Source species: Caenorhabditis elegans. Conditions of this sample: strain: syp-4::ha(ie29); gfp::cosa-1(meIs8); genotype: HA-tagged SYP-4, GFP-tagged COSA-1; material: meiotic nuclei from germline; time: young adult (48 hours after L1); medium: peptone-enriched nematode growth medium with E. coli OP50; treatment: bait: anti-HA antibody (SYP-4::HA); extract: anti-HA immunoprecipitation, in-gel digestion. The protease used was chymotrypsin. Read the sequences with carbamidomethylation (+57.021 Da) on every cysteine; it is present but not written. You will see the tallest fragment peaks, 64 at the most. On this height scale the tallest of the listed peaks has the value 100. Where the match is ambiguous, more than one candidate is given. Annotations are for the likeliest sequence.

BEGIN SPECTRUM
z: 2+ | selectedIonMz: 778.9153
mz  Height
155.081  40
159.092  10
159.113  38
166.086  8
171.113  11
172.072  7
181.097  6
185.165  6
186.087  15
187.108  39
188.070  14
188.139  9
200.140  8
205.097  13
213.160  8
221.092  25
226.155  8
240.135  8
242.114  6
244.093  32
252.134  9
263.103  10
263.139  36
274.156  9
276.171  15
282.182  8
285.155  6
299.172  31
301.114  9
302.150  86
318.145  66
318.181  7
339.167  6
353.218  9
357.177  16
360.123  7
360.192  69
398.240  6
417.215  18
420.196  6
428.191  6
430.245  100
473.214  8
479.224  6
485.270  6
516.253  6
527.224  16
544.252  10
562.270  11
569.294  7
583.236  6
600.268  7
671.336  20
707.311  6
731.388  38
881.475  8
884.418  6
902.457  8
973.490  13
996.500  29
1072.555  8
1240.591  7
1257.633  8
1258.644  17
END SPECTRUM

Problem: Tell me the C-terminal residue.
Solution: W (tryptophan).

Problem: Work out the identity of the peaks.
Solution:
ion	m/z
y1 +W	205.097
y2 +P	302.150
y3 +K	430.245
y6 +PGF	731.388
y8 +GN	902.457
y9 +A	973.490
y10 +V	1072.555
y12 +GQ	1257.633
b2 +SV	187.108
b5 +LGQ	485.270
b3-H2O	282.182
a2	159.113
internal GQV	285.155
internal LGQ	299.172
internal VLGQ	398.240
imm W	159.092

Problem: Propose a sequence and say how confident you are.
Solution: SVLGQVAGNPGFKPW
Assignment confidence: 0.99

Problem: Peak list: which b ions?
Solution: b2 and b5.